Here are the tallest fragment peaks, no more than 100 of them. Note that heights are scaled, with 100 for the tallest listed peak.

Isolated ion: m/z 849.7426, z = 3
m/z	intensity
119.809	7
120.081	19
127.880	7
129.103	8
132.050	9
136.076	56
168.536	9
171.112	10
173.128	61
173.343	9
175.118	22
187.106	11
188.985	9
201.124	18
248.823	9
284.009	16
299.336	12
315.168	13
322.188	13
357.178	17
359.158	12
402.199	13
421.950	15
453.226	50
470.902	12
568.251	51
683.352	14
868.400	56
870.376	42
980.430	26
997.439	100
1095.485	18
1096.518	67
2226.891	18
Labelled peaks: 175.118 -> y1 +R | 322.188 -> y2 +F | 453.226 -> y3 +M | 568.251 -> y4 +D | 868.400 -> y7 +SNV | 997.439 -> y8 +Q(+0.98) | 1096.518 -> y9 +V | 201.124 -> b2 +TV | 315.168 -> b3 +N | 402.199 -> b4 +S | 980.430 -> y8-NH3 | 173.128 -> a2 | 171.112 -> internal LG | 120.081 -> Imm-F | 136.076 -> Imm-Y
Call: TVNSLGSSQSYLDVVQ(+0.98)SNVDMFR
Probability: 90%
Modified residues: deamidation on Q16; Theoretical neutral mass: 2546.1959 Da; Matched intensity: 69%; Cleavages seen: 10 of 22; Precursor neutral mass: 2546.206 Da

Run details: Species: Homo sapiens. The method of fragmentation was HCD.